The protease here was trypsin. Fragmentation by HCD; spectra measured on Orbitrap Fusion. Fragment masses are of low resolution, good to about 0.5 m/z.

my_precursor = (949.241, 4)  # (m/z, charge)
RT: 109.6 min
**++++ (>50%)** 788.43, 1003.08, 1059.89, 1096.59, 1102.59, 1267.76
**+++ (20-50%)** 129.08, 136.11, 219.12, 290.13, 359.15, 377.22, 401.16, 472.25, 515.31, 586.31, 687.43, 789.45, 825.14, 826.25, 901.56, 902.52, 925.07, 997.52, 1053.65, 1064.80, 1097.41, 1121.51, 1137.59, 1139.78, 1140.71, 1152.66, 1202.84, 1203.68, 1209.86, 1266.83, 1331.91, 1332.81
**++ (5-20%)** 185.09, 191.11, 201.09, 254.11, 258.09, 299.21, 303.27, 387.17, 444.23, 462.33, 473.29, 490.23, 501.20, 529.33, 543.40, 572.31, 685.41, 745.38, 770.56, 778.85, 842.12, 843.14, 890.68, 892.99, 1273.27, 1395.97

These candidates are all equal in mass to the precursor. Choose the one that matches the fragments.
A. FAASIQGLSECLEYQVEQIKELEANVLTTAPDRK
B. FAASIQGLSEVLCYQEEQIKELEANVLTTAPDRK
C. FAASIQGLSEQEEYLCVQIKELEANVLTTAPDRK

C, sequence FAASIQGLSEQEEYLCVQIKELEANVLTTAPDRK. Per candidate, the matched b and y ions number 20 for A, 21 for B and 24 for C.

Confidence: 0.99
Fragment annotation:
129.08  y1-H2O+
136.11  imm. Y
191.11  a2+
201.09  b2-H2O+
219.12  b2+
290.13  b3+
303.27  y2+
359.15  b4-H2O+
377.22  b4+
401.16  y3-NH3+
462.33  a5+
472.25  b5-H2O+
473.29  b5-H2O+ isotope
490.23  b5+
515.31  y4+
586.31  y5+
687.43  y6+
778.85  y14++
788.43  y7+ or b8+
901.56  y8+
902.52  y8+ isotope
1003.08  y26+++
1059.89  y28+++
1064.80  y19++
1102.59  y29+++
1121.51  y20++
1202.84  y21++
1331.91  y23++
1395.97  y24++